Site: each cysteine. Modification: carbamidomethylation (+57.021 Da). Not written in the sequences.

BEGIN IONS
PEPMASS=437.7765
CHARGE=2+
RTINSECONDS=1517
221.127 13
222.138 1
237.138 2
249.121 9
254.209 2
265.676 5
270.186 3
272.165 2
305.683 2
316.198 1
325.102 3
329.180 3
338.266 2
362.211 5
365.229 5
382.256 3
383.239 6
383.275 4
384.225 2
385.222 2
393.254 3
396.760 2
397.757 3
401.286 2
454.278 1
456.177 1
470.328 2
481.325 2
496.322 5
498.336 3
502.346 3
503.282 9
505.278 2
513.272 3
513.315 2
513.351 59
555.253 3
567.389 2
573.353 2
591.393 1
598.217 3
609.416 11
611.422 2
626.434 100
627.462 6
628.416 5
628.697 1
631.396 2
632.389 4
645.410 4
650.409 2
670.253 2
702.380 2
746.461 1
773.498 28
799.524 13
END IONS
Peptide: TFLLRPK [90%]
Modified residues: none | Formula: C42H71N11O9 | Theoretical neutral mass: 873.5436 Da | Cleavages seen: 4 of 6 | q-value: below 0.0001 | Taxon: Caulobacter vibrioides | Precursor neutral mass: 873.538 Da | Cleavage: one end was not made by the enzyme
Fragment matches:
513.351 → y4
626.434 → y5
773.498 → y6
249.121 → b2
362.211 → b3
631.396 → b5
316.198 → b5(2+)
382.256 → y3-H2O
383.239 → y3-NH3
496.322 → y4-NH3
609.416 → y5-NH3
221.127 → a2
383.275 → int LLR

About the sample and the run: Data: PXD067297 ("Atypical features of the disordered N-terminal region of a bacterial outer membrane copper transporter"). Sample origin: Caulobacter vibrioides NA1000. Recorded for this sample: strain: NA1000; medium: PYE. Protease for the digest: trypsin. Mass spectrometer: timsTOF Pro.